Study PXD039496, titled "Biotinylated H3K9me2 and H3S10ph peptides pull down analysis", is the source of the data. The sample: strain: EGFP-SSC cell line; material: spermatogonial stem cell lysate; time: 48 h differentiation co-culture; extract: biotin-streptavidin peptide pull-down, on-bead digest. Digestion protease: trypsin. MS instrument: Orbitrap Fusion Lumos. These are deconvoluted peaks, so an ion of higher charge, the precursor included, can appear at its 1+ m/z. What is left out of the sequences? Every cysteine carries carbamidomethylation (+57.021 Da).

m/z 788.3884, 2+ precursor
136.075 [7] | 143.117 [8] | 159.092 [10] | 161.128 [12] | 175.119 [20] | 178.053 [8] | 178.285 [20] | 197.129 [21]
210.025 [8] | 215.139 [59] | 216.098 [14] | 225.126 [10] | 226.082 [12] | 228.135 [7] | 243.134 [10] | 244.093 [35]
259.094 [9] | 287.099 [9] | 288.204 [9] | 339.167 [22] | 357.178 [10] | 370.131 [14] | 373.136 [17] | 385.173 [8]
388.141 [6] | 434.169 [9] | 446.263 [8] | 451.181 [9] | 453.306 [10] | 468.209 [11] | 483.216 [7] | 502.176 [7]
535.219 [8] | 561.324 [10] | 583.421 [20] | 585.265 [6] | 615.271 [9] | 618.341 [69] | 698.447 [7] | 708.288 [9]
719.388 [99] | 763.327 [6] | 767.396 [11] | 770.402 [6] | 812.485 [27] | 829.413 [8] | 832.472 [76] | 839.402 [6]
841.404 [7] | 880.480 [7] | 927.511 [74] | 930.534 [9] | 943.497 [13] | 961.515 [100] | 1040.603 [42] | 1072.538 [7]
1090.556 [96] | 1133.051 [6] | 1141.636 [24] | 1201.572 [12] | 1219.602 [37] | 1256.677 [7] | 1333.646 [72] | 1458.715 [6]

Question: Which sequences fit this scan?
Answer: EINEEELTGCILR [0.99]

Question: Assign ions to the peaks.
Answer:
175.119 → y1 +R
288.204 → y2 +L
561.324 → y4 +CI
618.341 → y5 +G
719.388 → y6 +T
832.472 → y7 +L
961.515 → y8 +E
1090.556 → y9 +E
1219.602 → y10 +E
1333.646 → y11 +N
243.134 → b2 +EI
357.178 → b3 +N
943.497 → y8-H2O
225.126 → b2-H2O
339.167 → b3-H2O
468.209 → b4-H2O
215.139 → a2
216.098 → int NE-CO
226.082 → int NE-H2O
228.135 → int IN
244.093 → int NE
259.094 → int EE
373.136 → int NEE
502.176 → int NEEE

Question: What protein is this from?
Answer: ATPase family gene 2 protein homolog A (Afg2a, Q3UMC0), residues 153 to 165.

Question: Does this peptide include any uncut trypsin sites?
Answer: No missed cleavages.

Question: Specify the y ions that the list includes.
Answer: y1, y2, y4, y5, y6, y7, y8, y9, y10 and y11.

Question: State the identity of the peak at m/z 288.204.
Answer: m/z 288.204, ion y2, the last 2 residues (LR), charge 1+.